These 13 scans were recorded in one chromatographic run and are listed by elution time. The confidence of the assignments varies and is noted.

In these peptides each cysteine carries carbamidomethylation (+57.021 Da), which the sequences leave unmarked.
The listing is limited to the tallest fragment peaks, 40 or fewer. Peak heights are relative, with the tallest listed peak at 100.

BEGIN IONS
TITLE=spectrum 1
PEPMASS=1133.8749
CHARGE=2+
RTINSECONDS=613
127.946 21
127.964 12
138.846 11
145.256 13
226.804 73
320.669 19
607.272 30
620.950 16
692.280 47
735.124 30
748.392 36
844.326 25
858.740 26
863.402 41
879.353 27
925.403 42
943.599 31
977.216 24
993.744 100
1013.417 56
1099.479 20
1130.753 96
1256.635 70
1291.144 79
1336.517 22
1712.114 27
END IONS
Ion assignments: no assignments
Peptide call: unknown

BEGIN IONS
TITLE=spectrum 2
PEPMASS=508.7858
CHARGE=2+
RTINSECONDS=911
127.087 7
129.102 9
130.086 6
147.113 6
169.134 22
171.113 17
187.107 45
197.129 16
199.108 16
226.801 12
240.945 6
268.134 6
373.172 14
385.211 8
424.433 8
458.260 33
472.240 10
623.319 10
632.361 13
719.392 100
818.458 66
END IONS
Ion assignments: no assignments
Peptide call: no confident match

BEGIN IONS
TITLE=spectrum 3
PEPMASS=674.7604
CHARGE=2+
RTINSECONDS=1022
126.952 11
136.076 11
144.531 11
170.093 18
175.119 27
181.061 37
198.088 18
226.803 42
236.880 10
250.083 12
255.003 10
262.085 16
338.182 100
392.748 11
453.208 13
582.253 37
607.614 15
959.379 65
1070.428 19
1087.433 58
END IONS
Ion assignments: no assignments
Peptide call: no reliable match

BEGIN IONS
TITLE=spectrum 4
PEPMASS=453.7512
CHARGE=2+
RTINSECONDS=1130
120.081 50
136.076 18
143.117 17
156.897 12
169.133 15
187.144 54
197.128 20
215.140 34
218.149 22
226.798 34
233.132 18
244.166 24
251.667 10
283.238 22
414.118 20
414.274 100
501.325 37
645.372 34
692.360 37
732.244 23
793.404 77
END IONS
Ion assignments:
218.149  y2 +AK
414.274  y4 +PV
692.360  y6 +YD
793.404  y7 +T
215.140  b2 +IT
197.128  b2-H2O
187.144  a2
136.076  imm Y
Peptide call: ITYDPVAK (95%)
PTMs: none
Share of listed intensity explained: 54%
Cleavages seen: 4 of 7
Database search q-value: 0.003

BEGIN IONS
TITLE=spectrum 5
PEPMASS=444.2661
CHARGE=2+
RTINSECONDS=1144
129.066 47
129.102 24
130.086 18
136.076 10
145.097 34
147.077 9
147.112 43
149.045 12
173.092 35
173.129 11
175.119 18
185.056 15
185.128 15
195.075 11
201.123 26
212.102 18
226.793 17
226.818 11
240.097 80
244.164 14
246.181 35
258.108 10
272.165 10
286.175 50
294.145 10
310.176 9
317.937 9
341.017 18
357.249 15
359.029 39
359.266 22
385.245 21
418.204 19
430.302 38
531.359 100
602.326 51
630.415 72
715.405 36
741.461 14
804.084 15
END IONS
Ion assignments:
147.112  y1 +K
246.181  y2 +V
359.266  y3 +L
430.302  y4 +A
630.415  y6 +VT
258.108  b2 +EQ
129.102  y1-H2O
130.086  y1-NH3
240.097  b2-H2O
145.097  int TA-CO
173.092  int TA
173.129  int VT-CO
185.128  int AL
201.123  int VT
286.175  int TAL
385.245  int VTAL
Peptide call: EQVTALVK (95%)
PTMs: none
Share of listed intensity explained: 50%
Cleavages seen: 5 of 7
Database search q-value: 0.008

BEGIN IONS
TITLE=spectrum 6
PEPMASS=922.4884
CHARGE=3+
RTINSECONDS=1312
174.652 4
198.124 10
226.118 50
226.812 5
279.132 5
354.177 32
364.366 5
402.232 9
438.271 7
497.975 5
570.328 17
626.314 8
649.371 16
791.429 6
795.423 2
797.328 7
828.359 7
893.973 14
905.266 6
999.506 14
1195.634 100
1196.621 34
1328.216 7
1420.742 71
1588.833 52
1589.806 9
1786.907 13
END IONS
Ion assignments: no assignments
Peptide call: unknown

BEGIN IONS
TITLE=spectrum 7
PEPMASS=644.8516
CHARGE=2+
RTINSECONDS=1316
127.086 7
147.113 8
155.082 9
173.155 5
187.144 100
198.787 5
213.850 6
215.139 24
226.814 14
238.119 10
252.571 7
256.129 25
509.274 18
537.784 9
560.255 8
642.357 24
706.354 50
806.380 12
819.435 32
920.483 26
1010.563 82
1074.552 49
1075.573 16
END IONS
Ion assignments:
147.113  y1 +K
706.354  y6
819.435  y7 +L
920.483  y8 +T
509.274  y9^2 +P
1074.552  y10 +G
537.784  y10^2
215.139  b2 +TI
642.357  y6-CH4SO
1010.563  y10-CH4SO
187.144  a2
127.086  int GP-CO
155.082  int GP
238.119  int GPT-H2O
256.129  int GPT
Peptide call: TIGPTLGM(+15.99)QNIK (98%)
PTMs: oxidation on M8
Share of listed intensity explained: 87%
Cleavages seen: 6 of 11
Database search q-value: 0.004

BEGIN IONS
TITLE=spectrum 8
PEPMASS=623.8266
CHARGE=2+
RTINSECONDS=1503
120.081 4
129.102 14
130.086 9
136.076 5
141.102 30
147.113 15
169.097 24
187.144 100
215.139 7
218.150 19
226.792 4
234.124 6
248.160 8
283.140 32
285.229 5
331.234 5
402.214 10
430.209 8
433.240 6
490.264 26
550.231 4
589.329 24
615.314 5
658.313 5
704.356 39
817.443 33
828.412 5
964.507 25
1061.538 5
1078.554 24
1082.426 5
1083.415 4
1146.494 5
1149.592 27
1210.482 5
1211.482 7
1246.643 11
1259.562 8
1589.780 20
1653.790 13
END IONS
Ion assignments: no assignments
Peptide call: none found

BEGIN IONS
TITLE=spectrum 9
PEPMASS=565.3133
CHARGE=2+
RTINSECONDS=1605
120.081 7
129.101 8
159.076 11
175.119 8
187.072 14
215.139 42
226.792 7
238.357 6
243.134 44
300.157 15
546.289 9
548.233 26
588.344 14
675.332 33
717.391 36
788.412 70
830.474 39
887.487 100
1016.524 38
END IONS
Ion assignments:
175.119  y1 +R
588.344  y5
717.391  y6 +E
830.474  y7 +L
187.072  b2 +DA
300.157  b3 +L
159.076  a2
Peptide call: DALLENVTVR (90%)
PTMs: none
Share of listed intensity explained: 26%
Cleavages seen: 5 of 9

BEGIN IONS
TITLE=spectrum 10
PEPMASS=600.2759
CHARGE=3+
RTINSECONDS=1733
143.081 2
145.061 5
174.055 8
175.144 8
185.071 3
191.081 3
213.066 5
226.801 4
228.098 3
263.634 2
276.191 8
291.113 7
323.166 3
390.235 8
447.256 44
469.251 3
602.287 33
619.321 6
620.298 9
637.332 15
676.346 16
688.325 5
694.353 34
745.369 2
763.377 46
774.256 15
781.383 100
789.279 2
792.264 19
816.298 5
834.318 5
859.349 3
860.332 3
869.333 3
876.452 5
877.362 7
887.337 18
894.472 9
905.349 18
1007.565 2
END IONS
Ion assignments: no assignments
Peptide call: no reliable match

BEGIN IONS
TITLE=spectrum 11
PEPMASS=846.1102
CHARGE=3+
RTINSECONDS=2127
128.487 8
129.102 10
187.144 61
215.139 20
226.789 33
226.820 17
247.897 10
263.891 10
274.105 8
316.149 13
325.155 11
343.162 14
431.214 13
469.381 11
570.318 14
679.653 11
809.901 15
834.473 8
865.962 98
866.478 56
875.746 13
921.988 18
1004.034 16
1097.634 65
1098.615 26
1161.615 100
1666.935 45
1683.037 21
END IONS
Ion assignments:
1161.615  y10
865.962  y16^2
1004.034  y18^2 +FE
215.139  b2 +TI
431.214  b4 +TD
1666.935  y16-CH4SO
921.988  y17-NH3^2
187.144  a2
316.149  int TDV
343.162  int PGST
Peptide call: TITDVFEPGSTVKPMVVM(+15.99)TALQR (45%); TITDVFEPGSTVKPM(+15.99)VVMTALQR (15%); none of these (40%)

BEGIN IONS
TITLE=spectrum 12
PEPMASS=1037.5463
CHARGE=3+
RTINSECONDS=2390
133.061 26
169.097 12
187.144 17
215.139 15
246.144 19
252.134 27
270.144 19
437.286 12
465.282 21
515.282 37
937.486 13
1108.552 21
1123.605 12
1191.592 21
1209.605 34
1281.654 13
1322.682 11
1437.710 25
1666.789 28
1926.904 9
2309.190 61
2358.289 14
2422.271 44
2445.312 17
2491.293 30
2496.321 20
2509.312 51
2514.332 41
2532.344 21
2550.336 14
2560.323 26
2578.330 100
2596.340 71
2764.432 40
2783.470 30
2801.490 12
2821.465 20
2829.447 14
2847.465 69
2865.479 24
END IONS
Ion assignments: no assignments
Peptide call: none found

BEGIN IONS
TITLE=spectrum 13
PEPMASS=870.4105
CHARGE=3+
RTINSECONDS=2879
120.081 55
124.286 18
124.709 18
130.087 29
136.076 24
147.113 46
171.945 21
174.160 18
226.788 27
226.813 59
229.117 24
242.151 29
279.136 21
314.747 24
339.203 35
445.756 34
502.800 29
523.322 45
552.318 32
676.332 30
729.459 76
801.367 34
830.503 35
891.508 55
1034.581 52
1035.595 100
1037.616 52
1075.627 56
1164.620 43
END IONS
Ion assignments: no assignments
Peptide call: no reliable match

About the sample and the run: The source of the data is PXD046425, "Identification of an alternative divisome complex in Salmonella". Organism of origin: Salmonella enterica subsp. enterica serovar Typhimurium str. SL1344. Conditions of this sample: strain: SL1344; material: membrane protein pull-down; genotype: deletion of PBP3SAL; medium: LB pH 4.6; time: mid-exponential phase; extract: NP-40 solubilised membrane proteins. Digestion: trypsin. The mass spectrometer used for acquisition was Orbitrap Exploris 240.